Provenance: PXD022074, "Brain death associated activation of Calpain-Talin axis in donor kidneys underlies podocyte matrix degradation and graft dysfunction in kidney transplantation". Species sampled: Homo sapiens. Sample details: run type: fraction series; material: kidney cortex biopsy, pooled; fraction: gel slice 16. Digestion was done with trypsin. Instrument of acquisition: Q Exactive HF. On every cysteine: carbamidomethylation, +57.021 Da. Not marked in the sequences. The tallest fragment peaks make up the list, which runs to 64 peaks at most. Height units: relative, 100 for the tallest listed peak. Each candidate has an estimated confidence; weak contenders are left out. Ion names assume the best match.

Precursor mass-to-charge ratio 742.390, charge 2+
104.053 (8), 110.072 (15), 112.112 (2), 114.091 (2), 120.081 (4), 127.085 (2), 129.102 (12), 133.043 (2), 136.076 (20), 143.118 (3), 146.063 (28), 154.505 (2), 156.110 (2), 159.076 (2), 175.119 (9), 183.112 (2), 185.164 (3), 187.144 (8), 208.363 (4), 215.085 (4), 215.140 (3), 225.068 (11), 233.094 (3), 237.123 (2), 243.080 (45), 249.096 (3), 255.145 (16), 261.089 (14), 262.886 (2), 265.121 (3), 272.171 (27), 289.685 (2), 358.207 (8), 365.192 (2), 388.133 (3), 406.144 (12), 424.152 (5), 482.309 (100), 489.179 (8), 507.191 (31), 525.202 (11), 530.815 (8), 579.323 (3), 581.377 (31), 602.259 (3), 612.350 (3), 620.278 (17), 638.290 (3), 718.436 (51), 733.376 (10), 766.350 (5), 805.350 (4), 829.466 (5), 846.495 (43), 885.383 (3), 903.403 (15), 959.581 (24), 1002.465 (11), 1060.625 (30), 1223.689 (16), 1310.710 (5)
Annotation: y1 +R at 175.119; y2 +P at 272.171; y4 +PI at 482.309; y5 +V at 581.377; y6 +H at 718.436; y7 +Q at 846.495; y8 +L at 959.581; y9 +T at 1060.625; y9++ at 530.815; y10 +Y at 1223.689; y10++ at 612.350; y11 +S at 1310.710; b2 +[Delta:H(2)C(2)]-M[Oxidation]S at 261.089; b3 +Y at 424.152; b4 +T at 525.202; b5 +L at 638.290; b6 +Q at 766.350; b7 +H at 903.403; b8 +V at 1002.465; y2-NH3 at 255.145; y7-NH3 at 829.466; b2-H2O at 243.080; b3-H2O at 406.144; b4-H2O at 507.191; b5-H2O at 620.278; b7-H2O at 885.383; a1 at 146.063; a2 at 233.094; precursor-H2O++ at 733.376; internal-TL-CO at 187.144; internal-TL at 215.140; internal-YT-CO at 237.123; internal-YT at 265.121; internal-QHV at 365.192; imm M at 104.053; imm H at 110.072; imm Y at 136.076
Proposed peptides:
  [Delta:H(2)C(2)]-M[Oxidation]SYTLQHVPIPR [0.90]
Modified residues: an acetaldehyde adduct on the N-terminus and oxidation on M1; Monoisotopic mass: 1482.7653 Da; Backbone bonds with an ion: 10 of 11; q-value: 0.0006; Protein: Glycine N-acyltransferase (GLYAT, Q6IB77)